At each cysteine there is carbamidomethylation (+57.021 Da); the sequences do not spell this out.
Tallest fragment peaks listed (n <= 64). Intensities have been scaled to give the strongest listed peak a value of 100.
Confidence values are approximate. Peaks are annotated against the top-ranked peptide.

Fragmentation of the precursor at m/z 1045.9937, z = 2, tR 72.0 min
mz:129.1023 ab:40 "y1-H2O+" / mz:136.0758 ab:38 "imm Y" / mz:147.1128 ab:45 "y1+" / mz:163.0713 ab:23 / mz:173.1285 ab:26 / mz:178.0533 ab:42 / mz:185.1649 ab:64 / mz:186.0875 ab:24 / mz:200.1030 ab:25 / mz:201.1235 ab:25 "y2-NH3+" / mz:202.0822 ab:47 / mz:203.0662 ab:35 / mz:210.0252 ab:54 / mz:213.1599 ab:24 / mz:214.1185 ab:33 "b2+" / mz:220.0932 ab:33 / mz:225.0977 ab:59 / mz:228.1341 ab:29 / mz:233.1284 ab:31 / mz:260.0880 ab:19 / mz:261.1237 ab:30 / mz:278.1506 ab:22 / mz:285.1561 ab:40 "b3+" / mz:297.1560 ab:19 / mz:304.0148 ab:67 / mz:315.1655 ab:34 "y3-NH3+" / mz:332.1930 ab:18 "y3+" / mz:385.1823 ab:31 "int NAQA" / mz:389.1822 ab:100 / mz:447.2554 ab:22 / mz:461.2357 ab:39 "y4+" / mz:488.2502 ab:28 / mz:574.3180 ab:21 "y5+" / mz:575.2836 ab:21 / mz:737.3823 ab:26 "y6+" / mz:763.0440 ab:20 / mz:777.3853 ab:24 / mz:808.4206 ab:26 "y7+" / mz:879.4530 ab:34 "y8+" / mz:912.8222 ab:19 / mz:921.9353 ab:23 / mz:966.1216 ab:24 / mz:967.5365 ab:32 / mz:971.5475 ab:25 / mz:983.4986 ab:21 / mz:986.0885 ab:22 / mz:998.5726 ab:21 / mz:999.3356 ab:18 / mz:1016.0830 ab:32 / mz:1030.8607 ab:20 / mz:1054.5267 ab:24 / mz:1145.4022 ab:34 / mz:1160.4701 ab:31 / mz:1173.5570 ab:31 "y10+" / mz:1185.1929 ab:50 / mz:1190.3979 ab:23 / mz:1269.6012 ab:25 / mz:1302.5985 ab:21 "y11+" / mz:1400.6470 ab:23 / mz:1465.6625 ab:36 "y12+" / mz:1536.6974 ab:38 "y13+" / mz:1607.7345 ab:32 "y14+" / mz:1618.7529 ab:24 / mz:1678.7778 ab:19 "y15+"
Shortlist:
- VNAQAAAYEYMAAYIENAK [almost certain, 99%]
Mods: none
Chemical formula: C93H139N23O30S
Calculated monoisotopic mass: 2089.9779 Da
Error: -2.4 ppm
Matched intensity: 31%
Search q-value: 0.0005
From protein: COP9 signalosome complex subunit 5 (COPS5, Q92905)
Position in protein: 107-125
Measured neutral mass: 2089.973 Da
Order not shown by the fragments: V1-N2, Y10-M11, N17-A18

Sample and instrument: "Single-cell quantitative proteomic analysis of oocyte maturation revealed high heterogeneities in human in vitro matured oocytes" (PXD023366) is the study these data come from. Organism(s): Homo sapiens. The enzyme used for digestion was trypsin. MS instrument: Q Exactive HF | fragmentation: HCD.